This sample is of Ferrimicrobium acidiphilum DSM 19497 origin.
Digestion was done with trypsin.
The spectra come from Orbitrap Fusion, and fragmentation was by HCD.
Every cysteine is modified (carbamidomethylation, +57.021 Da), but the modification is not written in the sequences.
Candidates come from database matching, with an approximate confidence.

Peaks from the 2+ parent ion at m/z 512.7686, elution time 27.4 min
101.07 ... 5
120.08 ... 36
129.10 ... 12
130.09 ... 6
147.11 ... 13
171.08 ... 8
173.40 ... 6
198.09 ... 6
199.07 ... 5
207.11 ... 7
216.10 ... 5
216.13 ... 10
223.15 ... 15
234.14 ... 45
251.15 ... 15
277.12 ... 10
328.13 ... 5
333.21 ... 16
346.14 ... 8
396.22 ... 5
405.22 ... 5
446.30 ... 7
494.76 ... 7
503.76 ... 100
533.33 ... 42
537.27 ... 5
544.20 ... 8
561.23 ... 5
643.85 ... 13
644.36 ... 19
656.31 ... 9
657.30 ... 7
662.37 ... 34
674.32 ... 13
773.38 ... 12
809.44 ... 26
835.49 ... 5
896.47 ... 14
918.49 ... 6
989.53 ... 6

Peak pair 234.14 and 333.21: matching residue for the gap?
Taking the difference yields 99.07, in agreement with valine (V), residue mass 99.07.

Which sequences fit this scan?
QSFESLVSK
Assignment confidence: 99%
Runners-up: none in contention

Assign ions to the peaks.
147.11 [y1], 234.14 [y2], 333.21 [y3], 446.30 [y4], 533.33 [y5], 662.37 [y6], 809.44 [y7], 405.22 [y7^2+], 896.47 [y8], 216.10 [b2], 129.10 [y1-H2O], 130.09 [y1-NH3], 216.13 [y2-H2O], 644.36 [y6-H2O], 396.22 [y7-H2O^2+], 198.09 [b2-H2O], 199.07 [b2-NH3], 346.14 [b3-NH3], 561.23 [b5-H2O], 674.32 [b6-H2O], 773.38 [b7-H2O], 101.07 [a1], 503.76 [precursor-H2O^2+], 277.12 [internal FE], 120.08 [Imm-F]

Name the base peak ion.
The peak at m/z 503.76 is the ion precursor-H2O^2+, which here means the whole peptide after loss of water.

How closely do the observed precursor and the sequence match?
The calculated m/z comes out at 512.7691, for an error of -1.0 ppm.

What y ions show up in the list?
y1, y2, y3, y4, y5, y6, y7 and y8.